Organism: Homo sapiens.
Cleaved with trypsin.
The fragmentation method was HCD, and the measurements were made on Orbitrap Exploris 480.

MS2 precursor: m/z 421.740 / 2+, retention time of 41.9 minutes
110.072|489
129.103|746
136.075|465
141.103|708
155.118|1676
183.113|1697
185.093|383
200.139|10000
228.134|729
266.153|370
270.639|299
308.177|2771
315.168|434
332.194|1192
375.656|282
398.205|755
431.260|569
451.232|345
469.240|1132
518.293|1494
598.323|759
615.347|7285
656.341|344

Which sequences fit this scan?
1. NIPSVNAK, probability 0.99

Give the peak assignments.
129.103 [y1-H2O], 185.093 [int. PS], 200.139 [a2], 228.134 [b2], 308.177 [y6++], 315.168 [y3-NH3], 332.194 [y3], 398.205 [int. PSVN], 431.260 [y4], 469.240 [int. PSVNA], 518.293 [y5], 598.323 [y6-NH3], 615.347 [y6]

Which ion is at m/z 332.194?
mz=332.194; ion=y3; description=the last 3 residues (NAK), charge 1+